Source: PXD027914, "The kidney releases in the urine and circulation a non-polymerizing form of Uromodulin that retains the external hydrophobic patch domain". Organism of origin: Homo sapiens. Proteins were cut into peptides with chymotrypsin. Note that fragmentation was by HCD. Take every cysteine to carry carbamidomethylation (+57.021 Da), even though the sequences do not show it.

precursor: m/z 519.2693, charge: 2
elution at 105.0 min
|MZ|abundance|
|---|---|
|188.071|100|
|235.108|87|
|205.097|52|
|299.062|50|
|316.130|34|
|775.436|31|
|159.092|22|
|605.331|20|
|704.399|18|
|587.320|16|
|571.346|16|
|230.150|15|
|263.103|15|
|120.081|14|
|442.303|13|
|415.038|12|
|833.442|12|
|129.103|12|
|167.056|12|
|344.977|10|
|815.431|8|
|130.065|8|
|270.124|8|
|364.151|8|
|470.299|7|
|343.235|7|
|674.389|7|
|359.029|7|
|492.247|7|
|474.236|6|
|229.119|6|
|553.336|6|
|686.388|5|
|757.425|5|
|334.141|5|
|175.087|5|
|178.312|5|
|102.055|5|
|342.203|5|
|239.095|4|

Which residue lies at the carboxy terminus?
Tryptophan, written W.

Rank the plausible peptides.
* N(+0.98)FTKIVEW - firm

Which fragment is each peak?
y1 at 205.097; y2 at 334.141; y5 at 674.389; y6 at 775.436; b2 at 263.103; b3 at 364.151; b4 at 492.247; b5 at 605.331; b6 at 704.399; b7 at 833.442; y2-H2O at 316.130; y6-H2O at 757.425; b4-H2O at 474.236; b5-H2O at 587.320; b6-H2O at 686.388; b7-H2O at 815.431; a2 at 235.108; VE internal at 229.119; TK internal at 230.150; IVE internal at 342.203; TKI internal at 343.235; TKIV internal at 442.303; KIVE internal at 470.299; immonium E at 102.055; immonium F at 120.081; immonium W at 159.092

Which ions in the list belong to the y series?
y1, y2, y5 and y6.

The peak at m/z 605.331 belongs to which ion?
The m/z 605.331 peak is b5, meaning the first 5 residues (NFTKI), charge 1+.

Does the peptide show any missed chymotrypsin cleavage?
After F2; 1 in total.